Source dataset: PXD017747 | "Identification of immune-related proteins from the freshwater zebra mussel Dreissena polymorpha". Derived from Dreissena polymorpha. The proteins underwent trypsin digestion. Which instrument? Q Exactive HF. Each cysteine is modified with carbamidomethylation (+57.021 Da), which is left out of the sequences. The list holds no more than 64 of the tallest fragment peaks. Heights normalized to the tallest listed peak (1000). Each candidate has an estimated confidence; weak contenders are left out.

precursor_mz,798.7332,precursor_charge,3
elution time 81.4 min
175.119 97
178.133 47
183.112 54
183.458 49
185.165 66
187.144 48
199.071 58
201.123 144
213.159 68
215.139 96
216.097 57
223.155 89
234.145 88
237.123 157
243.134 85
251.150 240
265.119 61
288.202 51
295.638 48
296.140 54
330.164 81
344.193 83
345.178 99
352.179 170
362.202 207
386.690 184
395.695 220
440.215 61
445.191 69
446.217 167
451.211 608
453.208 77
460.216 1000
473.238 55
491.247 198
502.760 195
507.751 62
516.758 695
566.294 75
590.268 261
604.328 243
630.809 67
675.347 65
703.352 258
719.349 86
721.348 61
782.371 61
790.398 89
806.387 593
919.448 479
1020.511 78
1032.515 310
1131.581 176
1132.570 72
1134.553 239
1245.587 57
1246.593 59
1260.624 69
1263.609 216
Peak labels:
m/z 183.112: internal LS-H2O
m/z 185.165: internal LV-CO
m/z 187.144: internal TI-CO
m/z 201.123: internal LS
m/z 213.159: internal LV
m/z 215.139: internal TI
m/z 216.097: internal NT
m/z 223.155: a2
m/z 234.145: y2
m/z 237.123: y4-H2O++
m/z 243.134: internal EL
m/z 251.150: b2
m/z 295.638: b5++
m/z 330.164: internal LSE
m/z 344.193: y3-H2O
m/z 345.178: y3-NH3
m/z 352.179: b6++
m/z 362.202: y3
m/z 386.690: b7-H2O++
m/z 395.695: b7++
m/z 445.191: internal SDLE
m/z 451.211: b8-H2O++
m/z 453.208: b4
m/z 460.216: b8++
m/z 473.238: y4-H2O
m/z 491.247: y4
m/z 507.751: b9-H2O++
m/z 516.758: b9++
m/z 566.294: b10++
m/z 590.268: b5
m/z 604.328: y5
m/z 630.809: b11++
m/z 703.352: b6
m/z 719.349: y6
m/z 806.387: y7
m/z 1020.511: y9
m/z 1032.515: b9
m/z 1131.581: b10
m/z 1134.553: y10
m/z 1245.587: y11-H2O
m/z 1246.593: y11-NH3
m/z 1260.624: b11
m/z 1263.609: y11
Likeliest peptide: HLSDHLSELVENTISDLEQSK (prob. 99%)
Modified residues: none | Elemental formula: C101H164N28O39 | Explained intensity: 82% | Bonds covered: 16 of 20 | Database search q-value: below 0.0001 | Source protein: U5 small nuclear ribonucleoprotein 200 kDa helicase (DPMN_166285, A0A9D4EYC9) | Location: 1788-1808 | Protein's organism: Dreissena polymorpha | Precursor neutral mass: 2393.178 Da | Residues the ladder does not order: H1-L2, S3-D4, T13-I14, S20-K21